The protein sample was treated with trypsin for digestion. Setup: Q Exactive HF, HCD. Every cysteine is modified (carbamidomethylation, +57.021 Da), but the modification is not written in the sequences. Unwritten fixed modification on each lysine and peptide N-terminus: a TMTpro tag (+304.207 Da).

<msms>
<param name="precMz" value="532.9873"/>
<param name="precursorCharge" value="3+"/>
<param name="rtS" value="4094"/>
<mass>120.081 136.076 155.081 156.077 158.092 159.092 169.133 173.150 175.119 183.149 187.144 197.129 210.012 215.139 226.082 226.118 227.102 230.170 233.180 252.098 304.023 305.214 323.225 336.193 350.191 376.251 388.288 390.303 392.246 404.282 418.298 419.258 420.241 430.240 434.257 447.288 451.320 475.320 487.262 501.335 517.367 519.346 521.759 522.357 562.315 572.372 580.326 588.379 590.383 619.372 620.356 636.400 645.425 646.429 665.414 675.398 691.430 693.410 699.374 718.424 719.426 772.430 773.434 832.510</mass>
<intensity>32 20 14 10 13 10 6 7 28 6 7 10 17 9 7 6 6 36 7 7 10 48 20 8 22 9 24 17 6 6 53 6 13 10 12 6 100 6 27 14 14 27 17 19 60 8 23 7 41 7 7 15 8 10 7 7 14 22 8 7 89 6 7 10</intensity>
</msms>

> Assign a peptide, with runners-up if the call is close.
LTAEIENAK
Confidence in the match: 99%

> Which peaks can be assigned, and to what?
305.214 whole tag | 390.303 a1 | 418.298 b1 | 451.320 y1 | 501.335 b2-H2O | 519.346 b2 | 522.357 y2 | 572.372 b3-H2O | 590.383 b3 | 619.372 y3-NH3 | 636.400 y3 | 691.430 a4 | 719.426 b4 | 832.510 b5

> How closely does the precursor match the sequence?
With a calculated m/z of 532.9866, the error comes to +1.3 ppm.